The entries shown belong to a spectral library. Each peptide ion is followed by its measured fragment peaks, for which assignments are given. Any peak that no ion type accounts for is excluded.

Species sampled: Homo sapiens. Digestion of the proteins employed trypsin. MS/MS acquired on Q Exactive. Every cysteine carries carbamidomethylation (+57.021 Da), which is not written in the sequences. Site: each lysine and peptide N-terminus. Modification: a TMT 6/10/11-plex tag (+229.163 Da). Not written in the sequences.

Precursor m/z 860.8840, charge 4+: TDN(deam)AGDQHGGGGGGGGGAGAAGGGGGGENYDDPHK
110.071 41 imm H
136.075 6 imm Y
187.071 4 internal N(deam)A
230.170 38 cleaved tag
235.118 10 internal PH
244.093 6 internal DQ
257.170 31 y(2)++
305.697 39 y(3)++
331.217 5 b(1)
358.133 4 internal GGEN
376.275 73 y(1)
446.244 30 b(2)
513.333 28 y(2)
535.241 5 b(8)++
561.270 49 b(3)
563.750 5 b(9)++
592.264 6 b(10)++
610.386 100 y(3)
632.308 5 b(4)
677.791 4 b(13)++
706.303 6 b(14)++
725.416 7 y(4)
734.814 9 b(15)++
791.838 27 b(17)++
804.355 34 b(6)
827.355 9 b(18)++
855.869 14 b(19)++
856.367 16 b(19)++ M+1
891.385 5 b(20)++
932.415 22 b(7)
1069.476 6 b(8)
How sure: almost certain